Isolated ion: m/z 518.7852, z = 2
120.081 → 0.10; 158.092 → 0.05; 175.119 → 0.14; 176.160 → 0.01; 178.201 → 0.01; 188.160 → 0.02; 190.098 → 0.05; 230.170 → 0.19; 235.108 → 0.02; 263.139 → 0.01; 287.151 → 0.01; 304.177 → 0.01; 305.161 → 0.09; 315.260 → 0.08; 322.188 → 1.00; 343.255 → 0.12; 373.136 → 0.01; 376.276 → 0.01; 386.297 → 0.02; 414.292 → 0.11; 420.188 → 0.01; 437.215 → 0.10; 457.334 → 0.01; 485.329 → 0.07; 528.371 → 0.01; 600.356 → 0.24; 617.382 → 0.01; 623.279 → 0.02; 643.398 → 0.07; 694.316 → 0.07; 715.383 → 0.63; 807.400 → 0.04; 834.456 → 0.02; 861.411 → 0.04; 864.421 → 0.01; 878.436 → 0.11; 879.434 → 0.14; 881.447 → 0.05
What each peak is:
175.12: y(1) +R
322.19: y(2) +F
437.22: y(3) +D
623.28: y(5) +AD
694.32: y(6) +A
343.26: b(1) +(tmt)-L
414.29: b(2) +A
485.33: b(3) +A
600.36: b(4) +D
715.38: b(5) +D
158.09: y(1)-NH3
304.18: y(2)-H2O
305.16: y(2)-NH3
420.19: y(3)-NH3
315.26: a(1)
386.30: a(2)
457.33: a(3)
373.14: internal-AADD
120.08: imm(F)
230.17: whole tag
Likeliest peptide: (tmt)-LAADDFR
Reliability: 99%
PTMs: a TMT 6/10/11-plex tag on the N-terminus
Calculated monoisotopic mass: 1035.5552 Da
Backbone bonds with an ion: 6 of 6
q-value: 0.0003
Measured neutral mass: 1035.556 Da

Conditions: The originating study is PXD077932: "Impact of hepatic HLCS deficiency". The sample analysed here came from Mus musculus. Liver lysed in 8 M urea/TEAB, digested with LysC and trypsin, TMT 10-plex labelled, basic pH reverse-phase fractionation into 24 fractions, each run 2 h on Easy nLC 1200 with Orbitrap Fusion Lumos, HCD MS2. Experimental condition: run type: fraction series; material: liver; genotype: Hlcs floxed; time: 24 h fasted; tmt mix: eGFP-injected control and iCre-injected Hlcs liver knockout; fraction: 17. Proteins were cut into peptides with trypsin. The peptide ions were fragmented by HCD; the mass spectrometer was Orbitrap Fusion Lumos.